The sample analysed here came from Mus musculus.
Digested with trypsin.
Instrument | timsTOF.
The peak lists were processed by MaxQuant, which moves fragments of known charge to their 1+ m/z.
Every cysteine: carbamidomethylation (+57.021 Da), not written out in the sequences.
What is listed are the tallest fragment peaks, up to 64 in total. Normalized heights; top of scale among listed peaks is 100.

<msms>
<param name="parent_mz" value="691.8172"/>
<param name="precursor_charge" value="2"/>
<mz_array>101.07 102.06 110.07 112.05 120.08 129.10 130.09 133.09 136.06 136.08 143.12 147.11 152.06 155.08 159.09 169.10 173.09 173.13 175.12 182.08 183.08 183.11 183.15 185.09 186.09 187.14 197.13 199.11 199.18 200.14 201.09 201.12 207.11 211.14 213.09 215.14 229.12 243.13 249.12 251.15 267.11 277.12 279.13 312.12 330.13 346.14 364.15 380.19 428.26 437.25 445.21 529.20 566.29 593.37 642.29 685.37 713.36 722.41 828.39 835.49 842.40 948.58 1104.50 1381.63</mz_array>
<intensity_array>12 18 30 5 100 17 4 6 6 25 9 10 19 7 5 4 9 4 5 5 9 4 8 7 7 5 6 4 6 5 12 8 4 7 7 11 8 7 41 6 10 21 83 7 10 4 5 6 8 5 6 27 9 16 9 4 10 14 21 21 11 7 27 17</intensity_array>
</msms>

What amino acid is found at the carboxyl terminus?
Residue: tyrosine (Y).

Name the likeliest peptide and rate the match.
FESVIHEFDPY (near certain)

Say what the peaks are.
182.08 y1, 279.13 y2, 277.12 b2, 364.15 b3, 713.36 b6, 842.40 b7, 1104.50 b9, 346.14 b3-H2O, 445.21 b4-H2O, 249.12 a2, 685.37 a6, 185.09 DP-CO internal, 213.09 DP internal, 251.15 IH internal, 267.11 HE internal, 380.19 IHE internal, 437.25 SVIH internal, 529.20 HEFD internal, 102.06 immonium E, 110.07 immonium H, 120.08 immonium F, 136.08 immonium Y

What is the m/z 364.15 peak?
The m/z 364.15 peak is b3, meaning the first 3 residues (FES), charge 1+.

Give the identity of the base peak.
What appears at m/z 120.08 is immonium F, namely the immonium ion of phenylalanine.

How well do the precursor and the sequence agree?
The calculated m/z comes out at 691.8168, for an error of +0.6 ppm.

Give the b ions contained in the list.
b2, b3, b6, b7 and b9.